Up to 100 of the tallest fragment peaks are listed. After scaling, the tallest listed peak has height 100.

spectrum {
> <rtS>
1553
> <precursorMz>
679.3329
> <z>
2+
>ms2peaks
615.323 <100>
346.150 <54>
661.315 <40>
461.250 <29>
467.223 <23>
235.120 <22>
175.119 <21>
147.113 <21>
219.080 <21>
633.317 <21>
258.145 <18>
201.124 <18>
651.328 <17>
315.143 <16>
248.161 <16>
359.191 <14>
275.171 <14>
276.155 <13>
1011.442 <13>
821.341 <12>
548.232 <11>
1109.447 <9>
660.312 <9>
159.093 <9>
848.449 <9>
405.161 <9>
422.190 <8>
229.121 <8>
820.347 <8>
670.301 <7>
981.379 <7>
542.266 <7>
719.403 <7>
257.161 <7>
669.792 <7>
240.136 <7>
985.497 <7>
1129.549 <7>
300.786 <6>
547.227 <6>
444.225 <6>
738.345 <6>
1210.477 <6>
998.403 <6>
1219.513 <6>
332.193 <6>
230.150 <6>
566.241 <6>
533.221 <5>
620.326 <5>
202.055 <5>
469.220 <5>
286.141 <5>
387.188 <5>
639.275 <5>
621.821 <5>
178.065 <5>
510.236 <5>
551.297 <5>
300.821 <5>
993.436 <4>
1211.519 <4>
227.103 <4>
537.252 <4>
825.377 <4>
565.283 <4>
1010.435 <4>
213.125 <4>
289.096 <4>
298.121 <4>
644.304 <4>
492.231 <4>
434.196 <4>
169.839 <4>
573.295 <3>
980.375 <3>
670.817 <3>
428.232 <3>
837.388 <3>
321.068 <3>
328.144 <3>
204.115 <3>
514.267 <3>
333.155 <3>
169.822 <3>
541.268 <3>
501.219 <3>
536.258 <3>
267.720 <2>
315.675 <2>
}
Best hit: DLGSHEVSKEEK
How sure: 0.99
Modifications: none | Bond coverage: 10 of 11 | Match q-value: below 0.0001
Peak assignments: {"y1": 147.113, "y2": 276.155, "y5": 620.326, "y6": 719.403, "y7": 848.449, "y8": 985.497, "y10": 1129.549, "y10^2": 565.283, "y11^2": 621.821, "b2": 229.121, "b3": 286.141, "b5": 510.236, "b6": 639.275, "b7": 738.345, "b8": 825.377, "y3-H2O": 387.188, "a2": 201.124, "a3": 258.145, "parent-NH3^2": 670.817}

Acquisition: Organism(s): Rattus norvegicus. Sample details: strain: Sprague-Dawley; material: liver; treatment: disulfiram; dose: 100 mg/kg body weight; medium: standard diet; time: 12 weeks. Protein cleavage by trypsin. Instrument: Q Exactive (fragmentation by HCD).